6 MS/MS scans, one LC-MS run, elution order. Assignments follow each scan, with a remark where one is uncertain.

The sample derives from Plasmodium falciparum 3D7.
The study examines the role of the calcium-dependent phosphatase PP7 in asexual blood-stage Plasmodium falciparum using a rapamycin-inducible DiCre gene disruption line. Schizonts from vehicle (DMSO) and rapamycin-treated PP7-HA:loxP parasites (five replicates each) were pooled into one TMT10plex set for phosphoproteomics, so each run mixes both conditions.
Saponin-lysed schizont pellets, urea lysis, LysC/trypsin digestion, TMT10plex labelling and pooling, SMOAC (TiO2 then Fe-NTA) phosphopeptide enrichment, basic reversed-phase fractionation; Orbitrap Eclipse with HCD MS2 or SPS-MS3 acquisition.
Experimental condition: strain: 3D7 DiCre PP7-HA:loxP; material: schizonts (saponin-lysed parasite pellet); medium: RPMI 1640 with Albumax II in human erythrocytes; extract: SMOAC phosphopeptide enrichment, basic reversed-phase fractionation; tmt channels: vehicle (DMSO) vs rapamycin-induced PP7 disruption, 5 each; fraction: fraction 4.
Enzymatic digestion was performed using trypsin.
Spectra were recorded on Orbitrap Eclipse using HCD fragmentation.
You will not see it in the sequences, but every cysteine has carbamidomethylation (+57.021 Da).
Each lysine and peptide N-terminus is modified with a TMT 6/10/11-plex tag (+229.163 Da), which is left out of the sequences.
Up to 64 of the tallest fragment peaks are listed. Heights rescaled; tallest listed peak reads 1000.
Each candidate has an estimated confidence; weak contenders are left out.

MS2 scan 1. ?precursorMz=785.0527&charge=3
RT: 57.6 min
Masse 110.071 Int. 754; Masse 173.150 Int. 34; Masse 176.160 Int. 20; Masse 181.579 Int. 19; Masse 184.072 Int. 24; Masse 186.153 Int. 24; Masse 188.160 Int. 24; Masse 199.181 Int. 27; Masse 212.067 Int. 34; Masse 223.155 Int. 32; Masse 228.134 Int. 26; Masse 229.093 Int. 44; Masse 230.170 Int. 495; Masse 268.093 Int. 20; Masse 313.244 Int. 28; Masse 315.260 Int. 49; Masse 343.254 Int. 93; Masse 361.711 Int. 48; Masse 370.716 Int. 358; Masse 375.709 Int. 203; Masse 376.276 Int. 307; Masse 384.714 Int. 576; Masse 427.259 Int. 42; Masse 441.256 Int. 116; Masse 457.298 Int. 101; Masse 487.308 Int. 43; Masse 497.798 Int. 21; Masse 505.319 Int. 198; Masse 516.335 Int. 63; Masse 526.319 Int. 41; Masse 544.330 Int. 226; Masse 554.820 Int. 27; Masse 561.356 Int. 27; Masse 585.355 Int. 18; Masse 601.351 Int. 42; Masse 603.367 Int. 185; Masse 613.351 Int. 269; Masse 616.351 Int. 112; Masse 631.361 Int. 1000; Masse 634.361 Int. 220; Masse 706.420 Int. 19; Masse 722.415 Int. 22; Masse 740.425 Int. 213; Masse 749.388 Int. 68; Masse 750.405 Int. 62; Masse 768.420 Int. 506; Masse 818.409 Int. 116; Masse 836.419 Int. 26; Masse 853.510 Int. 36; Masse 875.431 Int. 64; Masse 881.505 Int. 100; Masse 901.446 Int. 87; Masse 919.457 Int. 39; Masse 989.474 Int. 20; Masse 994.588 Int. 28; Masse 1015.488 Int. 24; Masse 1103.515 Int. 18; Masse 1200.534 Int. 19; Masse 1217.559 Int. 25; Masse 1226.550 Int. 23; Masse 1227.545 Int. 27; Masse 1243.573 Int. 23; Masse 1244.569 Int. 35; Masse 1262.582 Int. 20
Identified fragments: {"376.276": "y_1 +K", "505.319": "y_2 +E", "634.361": "y_3 +E", "749.388": "y_4 +D", "836.419": "y_5 +S", "343.254": "b_1 +L", "457.298": "b_2 +N", "544.330": "b_3 +S", "631.361": "b_4 +S", "768.420": "b_5 +H", "384.714": "b_5²⁺", "881.505": "b_6 +I", "441.256": "b_6²⁺", "994.588": "b_7 +I", "497.798": "b_7²⁺", "554.820": "b_8²⁺ +N", "487.308": "y_2-H2O", "616.351": "y_3-H2O", "818.409": "y_5-H2O", "919.457": "y_6-H3PO4", "526.319": "b_3-H2O", "613.351": "b_4-H2O", "750.405": "b_5-H2O", "375.709": "b_5-H2O²⁺", "315.260": "a_1", "516.335": "a_3", "603.367": "a_4", "740.425": "a_5", "853.510": "a_6", "228.134": "int(IN)", "229.093": "int(NN)", "110.071": "immonium H", "230.170": "cleaved tag"}
Suggested sequence: LNSSHIINNNT[+79.9663]SDEEK [75%]; else LNSSHIINNNTS[+79.9663]DEEK [25%]
From protein: SDE2-like domain-containing protein (PF3D7_0603000, C6KSN0)

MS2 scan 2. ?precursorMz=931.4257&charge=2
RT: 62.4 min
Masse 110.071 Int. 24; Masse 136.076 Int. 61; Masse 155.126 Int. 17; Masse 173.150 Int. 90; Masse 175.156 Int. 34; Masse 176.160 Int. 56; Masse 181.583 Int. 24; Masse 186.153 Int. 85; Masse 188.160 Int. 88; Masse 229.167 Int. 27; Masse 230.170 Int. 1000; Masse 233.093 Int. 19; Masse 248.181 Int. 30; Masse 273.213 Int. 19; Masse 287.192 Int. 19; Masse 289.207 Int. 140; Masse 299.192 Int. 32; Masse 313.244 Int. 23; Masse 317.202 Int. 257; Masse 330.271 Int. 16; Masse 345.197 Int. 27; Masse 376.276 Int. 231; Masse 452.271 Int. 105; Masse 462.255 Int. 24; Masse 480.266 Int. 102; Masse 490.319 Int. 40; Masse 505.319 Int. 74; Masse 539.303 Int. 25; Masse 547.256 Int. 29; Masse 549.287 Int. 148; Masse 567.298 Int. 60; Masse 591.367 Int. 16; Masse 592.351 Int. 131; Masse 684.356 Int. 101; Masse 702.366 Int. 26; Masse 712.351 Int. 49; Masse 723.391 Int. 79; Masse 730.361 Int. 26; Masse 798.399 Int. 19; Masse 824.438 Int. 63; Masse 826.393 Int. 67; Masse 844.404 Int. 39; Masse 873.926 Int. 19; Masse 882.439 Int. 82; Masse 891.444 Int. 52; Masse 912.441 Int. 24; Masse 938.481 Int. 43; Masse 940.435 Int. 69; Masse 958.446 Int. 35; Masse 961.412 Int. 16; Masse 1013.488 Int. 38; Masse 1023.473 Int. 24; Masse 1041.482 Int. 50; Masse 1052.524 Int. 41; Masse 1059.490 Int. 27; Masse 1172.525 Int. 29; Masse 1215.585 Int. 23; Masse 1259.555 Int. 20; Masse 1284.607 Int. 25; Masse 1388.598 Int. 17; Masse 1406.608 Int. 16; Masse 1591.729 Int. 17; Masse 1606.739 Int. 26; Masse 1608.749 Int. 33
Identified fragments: {"376.276": "y_1 +K", "505.319": "y_2 +E", "592.351": "y_3 +S", "723.391": "y_4 +M", "824.438": "y_5 +T", "938.481": "y_6 +N", "1052.524": "y_7 +N", "1215.585": "y_8 +Y", "317.202": "b_1 +S", "480.266": "b_2 +Y", "1284.607": "y_9-H3PO4", "462.255": "b_2-H2O", "549.287": "b_3-H3PO4", "712.351": "b_4-H3PO4", "826.393": "b_5-H3PO4", "940.435": "b_6-H3PO4", "1041.482": "b_7-H3PO4", "1172.525": "b_8-H3PO4", "1259.555": "b_9-H3PO4", "1388.598": "b_10-H3PO4", "289.207": "a_1", "452.271": "a_2", "882.439": "precursor-H3PO4²⁺", "136.076": "immonium Y", "230.170": "cleaved tag"}
Suggested sequence: SYS[+79.9663]YNNTMSEK [99%]
Intensity explained: 69%
From protein: Putative histone-lysine N-methyltransferase 1 (SET1, C6KTD2)
Order not shown by the fragments: none

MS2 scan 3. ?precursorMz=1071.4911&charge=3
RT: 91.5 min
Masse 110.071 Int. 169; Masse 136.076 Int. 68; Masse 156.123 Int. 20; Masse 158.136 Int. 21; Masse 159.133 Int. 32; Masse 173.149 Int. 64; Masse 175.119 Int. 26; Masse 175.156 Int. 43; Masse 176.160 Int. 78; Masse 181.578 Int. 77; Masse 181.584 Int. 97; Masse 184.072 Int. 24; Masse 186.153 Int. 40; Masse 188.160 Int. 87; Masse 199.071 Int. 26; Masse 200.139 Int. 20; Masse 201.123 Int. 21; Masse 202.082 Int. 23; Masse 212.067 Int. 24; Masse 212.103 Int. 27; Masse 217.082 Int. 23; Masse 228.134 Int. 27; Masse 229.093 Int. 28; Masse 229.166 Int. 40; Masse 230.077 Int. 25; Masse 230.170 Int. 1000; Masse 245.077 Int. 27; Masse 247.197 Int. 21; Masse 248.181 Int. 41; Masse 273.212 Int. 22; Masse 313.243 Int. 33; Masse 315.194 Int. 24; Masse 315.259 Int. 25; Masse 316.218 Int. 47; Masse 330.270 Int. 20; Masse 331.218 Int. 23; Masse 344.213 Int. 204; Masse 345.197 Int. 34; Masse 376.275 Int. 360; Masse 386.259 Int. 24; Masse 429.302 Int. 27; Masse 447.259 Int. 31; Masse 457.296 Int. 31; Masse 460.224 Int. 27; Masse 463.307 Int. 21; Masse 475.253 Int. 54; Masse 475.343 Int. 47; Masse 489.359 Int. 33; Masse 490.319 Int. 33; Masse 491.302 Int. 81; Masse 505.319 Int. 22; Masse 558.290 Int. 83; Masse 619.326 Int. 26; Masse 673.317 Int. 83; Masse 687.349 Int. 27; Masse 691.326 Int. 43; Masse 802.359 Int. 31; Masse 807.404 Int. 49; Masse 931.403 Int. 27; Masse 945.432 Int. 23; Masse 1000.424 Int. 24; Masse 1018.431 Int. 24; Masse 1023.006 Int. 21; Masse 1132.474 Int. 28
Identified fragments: {"376.275": "y_1 +K", "491.302": "y_2 +D", "807.404": "y_5 +SND", "344.213": "b_1 +N", "475.253": "b_2 +M", "558.290": "b_3-H3PO4", "673.317": "b_4-H3PO4", "802.359": "b_5-H3PO4", "931.403": "b_6-H3PO4", "1018.431": "b_7-H3PO4", "1132.474": "b_8-H3PO4", "316.218": "a_1", "447.259": "a_2", "230.170": "cleaved tag"}
Suggested sequence: NMT[+79.9663]DEESNVISMSEGKDSNDDK [60%]; else NMTDEES[+79.9663]NVISMSEGKDSNDDK [25%]; else NMTDEESNVIS[+79.9663]MSEGKDSNDDK [5%]; else NMTDEESNVISMS[+79.9663]EGKDSNDDK [5%]
From protein: Palmitoyltransferase (PF3D7_0528400, Q8I3I3)

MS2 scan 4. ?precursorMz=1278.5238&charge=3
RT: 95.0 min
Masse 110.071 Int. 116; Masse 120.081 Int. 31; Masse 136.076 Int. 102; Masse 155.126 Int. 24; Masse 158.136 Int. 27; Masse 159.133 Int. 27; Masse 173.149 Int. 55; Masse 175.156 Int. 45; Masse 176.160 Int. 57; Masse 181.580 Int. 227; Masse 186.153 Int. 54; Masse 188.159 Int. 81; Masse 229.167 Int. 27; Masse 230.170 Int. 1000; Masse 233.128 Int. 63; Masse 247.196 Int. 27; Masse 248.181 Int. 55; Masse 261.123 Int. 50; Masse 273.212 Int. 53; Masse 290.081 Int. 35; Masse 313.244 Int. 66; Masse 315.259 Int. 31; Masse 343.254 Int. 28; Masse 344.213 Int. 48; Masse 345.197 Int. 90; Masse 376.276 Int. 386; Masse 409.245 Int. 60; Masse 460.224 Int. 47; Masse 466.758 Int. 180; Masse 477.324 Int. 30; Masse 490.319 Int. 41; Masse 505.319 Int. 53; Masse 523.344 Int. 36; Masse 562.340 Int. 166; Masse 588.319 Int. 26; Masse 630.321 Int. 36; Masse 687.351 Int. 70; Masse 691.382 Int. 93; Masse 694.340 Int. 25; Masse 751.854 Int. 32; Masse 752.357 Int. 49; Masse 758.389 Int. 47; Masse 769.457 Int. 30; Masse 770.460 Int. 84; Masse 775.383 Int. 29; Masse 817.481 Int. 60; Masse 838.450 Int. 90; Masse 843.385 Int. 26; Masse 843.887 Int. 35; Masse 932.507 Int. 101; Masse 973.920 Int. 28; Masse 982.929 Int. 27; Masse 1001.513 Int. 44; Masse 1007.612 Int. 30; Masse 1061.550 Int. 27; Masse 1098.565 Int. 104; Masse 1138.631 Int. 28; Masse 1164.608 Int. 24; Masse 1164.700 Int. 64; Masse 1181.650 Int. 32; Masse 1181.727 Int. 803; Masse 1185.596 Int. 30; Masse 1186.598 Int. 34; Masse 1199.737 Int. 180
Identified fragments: {"376.276": "y_1 +K", "505.319": "y_2 +E", "562.340": "y_3 +G", "691.382": "y_4 +E", "838.450": "y_5 +F", "1001.513": "y_6 +Y", "1098.565": "y_7 +P", "1185.596": "y_8 +S", "345.197": "b_1 +D", "817.481": "b_3 +KD", "409.245": "b_3²⁺", "932.507": "b_4 +D", "466.758": "b_4²⁺", "1061.550": "b_5 +E", "694.340": "b_8-H3PO4²⁺", "751.854": "b_9-H3PO4²⁺", "588.319": "int(KDD)", "120.081": "immonium F", "136.076": "immonium Y", "230.170": "cleaved tag", "752.357": "b_9-H3PO4²⁺+i", "1186.598": "y_8+i"}
Suggested sequence: DKDDEQS[+79.9663]EDS[+79.9663]NYDECEASPYFEGEK [45%]; else DKDDEQS[+79.9663]EDSNY[+79.9663]DECEASPYFEGEK [40%]; else DKDDEQS[+79.9663]EDSNYDECEAS[+79.9663]PYFEGEK [10%]
From protein: EF-hand calcium-binding domain-containing protein, putative (PF3D7_1025000, Q8IJF4)

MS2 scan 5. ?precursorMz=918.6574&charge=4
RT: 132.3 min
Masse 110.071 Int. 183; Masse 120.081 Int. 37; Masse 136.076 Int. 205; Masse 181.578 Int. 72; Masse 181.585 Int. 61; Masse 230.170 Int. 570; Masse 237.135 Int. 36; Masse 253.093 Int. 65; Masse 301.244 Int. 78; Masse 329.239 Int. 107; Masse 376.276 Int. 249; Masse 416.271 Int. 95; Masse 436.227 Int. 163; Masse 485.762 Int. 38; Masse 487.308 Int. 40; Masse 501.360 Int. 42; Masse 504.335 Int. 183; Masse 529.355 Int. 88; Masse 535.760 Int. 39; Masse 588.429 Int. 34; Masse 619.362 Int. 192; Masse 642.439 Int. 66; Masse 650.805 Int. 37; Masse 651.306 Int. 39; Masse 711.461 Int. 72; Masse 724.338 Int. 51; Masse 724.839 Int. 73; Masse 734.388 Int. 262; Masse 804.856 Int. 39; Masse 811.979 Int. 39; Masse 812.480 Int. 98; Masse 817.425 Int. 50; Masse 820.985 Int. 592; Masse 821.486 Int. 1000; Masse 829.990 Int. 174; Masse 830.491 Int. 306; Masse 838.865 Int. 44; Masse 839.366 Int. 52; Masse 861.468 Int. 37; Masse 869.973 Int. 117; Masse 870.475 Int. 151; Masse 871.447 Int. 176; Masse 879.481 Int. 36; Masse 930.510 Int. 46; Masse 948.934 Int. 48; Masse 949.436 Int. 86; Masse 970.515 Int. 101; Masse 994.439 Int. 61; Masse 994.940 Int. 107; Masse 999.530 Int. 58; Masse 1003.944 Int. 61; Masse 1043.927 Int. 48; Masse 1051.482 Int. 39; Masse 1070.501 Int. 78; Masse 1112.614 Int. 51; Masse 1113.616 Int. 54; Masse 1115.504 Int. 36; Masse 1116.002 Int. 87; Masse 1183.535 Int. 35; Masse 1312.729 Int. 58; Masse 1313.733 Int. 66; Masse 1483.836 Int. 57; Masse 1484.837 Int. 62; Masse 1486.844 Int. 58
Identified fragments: {"376.276": "y_1 +K", "504.335": "y_2 +Q", "619.362": "y_3 +D", "734.388": "y_4 +D", "871.447": "y_5 +H", "436.227": "y_5²⁺", "970.515": "y_6 +V", "485.762": "y_6²⁺", "535.760": "b_6²⁺", "650.805": "b_8²⁺ +ET", "724.338": "b_9²⁺ +F", "487.308": "y_2-NH3", "838.865": "b_11-H3PO4²⁺", "110.071": "immonium H", "120.081": "immonium F", "136.076": "immonium Y", "230.170": "cleaved tag", "651.306": "b_8²⁺+i", "724.839": "b_9²⁺+i", "839.366": "b_11-H3PO4²⁺+i"}
Suggested sequence: YNYERDETFCS[+79.9663]LT[+79.9663]DLEYIVHDDQK [45%]; else YNYERDETFCS[+79.9663]LTDLEY[+79.9663]IVHDDQK [40%]
From protein: Uncharacterized protein (PF3D7_1217500, Q8I5N3)

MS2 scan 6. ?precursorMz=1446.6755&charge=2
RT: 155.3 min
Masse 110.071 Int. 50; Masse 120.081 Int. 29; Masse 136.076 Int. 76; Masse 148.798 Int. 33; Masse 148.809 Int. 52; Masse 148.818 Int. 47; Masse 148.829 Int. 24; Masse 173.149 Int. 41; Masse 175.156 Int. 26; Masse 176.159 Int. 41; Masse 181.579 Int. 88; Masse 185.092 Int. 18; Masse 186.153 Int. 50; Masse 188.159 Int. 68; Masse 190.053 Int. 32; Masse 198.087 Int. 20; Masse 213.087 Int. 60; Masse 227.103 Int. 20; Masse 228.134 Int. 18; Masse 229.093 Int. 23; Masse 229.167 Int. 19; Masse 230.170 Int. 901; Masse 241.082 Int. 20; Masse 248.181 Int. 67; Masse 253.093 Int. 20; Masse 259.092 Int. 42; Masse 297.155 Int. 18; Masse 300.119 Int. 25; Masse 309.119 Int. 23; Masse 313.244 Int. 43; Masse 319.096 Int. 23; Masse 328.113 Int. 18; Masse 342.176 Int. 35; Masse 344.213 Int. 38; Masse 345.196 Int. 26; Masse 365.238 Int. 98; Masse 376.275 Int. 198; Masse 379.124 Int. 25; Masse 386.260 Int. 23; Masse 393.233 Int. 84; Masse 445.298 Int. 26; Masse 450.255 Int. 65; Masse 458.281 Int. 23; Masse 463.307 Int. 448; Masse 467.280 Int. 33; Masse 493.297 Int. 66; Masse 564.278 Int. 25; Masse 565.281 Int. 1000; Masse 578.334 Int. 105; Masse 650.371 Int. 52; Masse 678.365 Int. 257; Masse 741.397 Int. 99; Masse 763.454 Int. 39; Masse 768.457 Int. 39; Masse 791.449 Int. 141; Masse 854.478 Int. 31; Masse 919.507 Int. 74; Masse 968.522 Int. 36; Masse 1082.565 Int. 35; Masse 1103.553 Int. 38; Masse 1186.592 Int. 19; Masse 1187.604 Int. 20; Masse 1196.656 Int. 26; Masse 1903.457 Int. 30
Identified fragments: {"376.275": "y_1 +K", "463.307": "y_2 +S", "578.334": "y_3 +D", "741.397": "y_4 +Y", "854.478": "y_5 +I", "968.522": "y_6 +N", "1082.565": "y_7 +N", "393.233": "b_1 +Y", "450.255": "b_2 +G", "565.281": "b_3 +D", "678.365": "b_4 +I", "791.449": "b_5 +I", "919.507": "b_6 +Q", "445.298": "y_2-H2O", "1103.553": "b_8-H3PO4", "365.238": "a_1", "650.371": "a_4", "763.454": "a_5", "228.134": "int(LN)", "229.093": "int(NN)", "342.176": "int(LNN)", "136.076": "immonium Y", "230.170": "cleaved tag"}
Suggested sequence: YGDIIQS[+79.9663]DTES[+79.9663]VLNNIYDSK [60%]; else YGDIIQS[+79.9663]DT[+79.9663]ESVLNNIYDSK [20%]; else YGDIIQSDT[+79.9663]ES[+79.9663]VLNNIYDSK [15%]
From protein: Ribonuclease, putative (PF3D7_0615400, C6KSZ5)